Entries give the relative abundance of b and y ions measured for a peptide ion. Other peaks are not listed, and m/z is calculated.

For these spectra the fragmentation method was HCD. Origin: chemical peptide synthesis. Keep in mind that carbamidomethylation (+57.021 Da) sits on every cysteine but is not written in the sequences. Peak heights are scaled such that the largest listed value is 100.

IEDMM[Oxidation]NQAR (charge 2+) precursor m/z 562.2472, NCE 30
175.119   12 y1
243.134   42 b2
246.156   11 y2
358.161   21 b3
374.215   8 y3
383.670   5 y6++
441.184   2 y7++
488.258   24 y4
505.705   1 y8++
635.293   22 y5
766.333   23 y6
881.360   100 y7
1010.403   44 y8

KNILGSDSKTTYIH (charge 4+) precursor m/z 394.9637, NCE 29
156.077   100 y1
243.145   10 b2
269.161   13 y2
351.173   1 y9+++
356.229   79 b3
381.711   4 y6++
425.227   13 y7++
432.224   5 y3
469.313   4 b4
482.740   15 y8++
526.256   9 y9++
533.272   8 y4
554.767   31 y10++
634.320   15 y5
762.414   3 y6
849.446   4 y7
964.473   1 y8

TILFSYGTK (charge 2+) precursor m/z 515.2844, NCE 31
147.113   4 y1
215.139   55 b2
248.160   4 y2
305.182   12 y3
328.223   8 b3
408.219   3 y7++
468.245   12 y4
555.277   33 y5
702.346   48 y6
815.430   100 y7
928.514   2 y8

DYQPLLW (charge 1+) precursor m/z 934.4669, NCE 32
205.097   20 y1
279.098   42 b2
318.181   95 y2
407.156   70 b3
504.209   51 b4
528.318   100 y4
617.293   23 b5
730.377   13 b6

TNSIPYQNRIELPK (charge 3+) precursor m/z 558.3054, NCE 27
216.098   11 b2
244.166   9 y2
303.130   7 b3
357.250   2 y3
580.825   2 y9++
629.351   100 y10++
685.893   9 y11++
729.409   30 y12++
786.431   4 y13++
1257.695   2 y10

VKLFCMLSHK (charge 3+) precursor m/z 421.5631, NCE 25
147.113   10 y1
228.171   12 b2
242.648   5 y4++
284.172   12 y2
308.168   4 y5++
324.681   10 b5++
341.255   4 b3
371.204   45 y3
388.183   17 y6++
461.717   27 y7++
484.288   46 y4
488.323   3 b4
518.259   92 y8++
558.788   1 b9++
582.307   100 y9++
615.328   35 y5
648.354   17 b5
775.359   36 y6
779.394   12 b6
922.427   13 y7
1035.511   6 y8

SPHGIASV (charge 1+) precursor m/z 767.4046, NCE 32
185.092   4 b2
205.118   5 y2
276.155   2 y3
322.151   34 b3
379.172   31 b4
446.261   4 y5
492.257   38 b5
563.294   28 b6
583.320   100 y6
650.326   11 b7
680.373   8 y7

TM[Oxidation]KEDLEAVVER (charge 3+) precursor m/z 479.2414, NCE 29
175.119   18 y1
202.119   3 y3++
249.090   7 b2
251.653   9 y4++
287.171   2 y5++
304.162   23 y2
311.131   11 b5++
367.673   9 b6++
377.185   3 b3
403.230   100 y3
432.194   12 b7++
467.713   13 b8++
502.298   68 y4
506.228   3 b4
573.336   100 y5
594.317   9 y10++
621.255   20 b5
667.835   6 y11++
702.378   26 y6
734.339   15 b6
815.462   2 y7
863.382   9 b7
930.489   2 y8
934.419   13 b8
1059.532   2 y9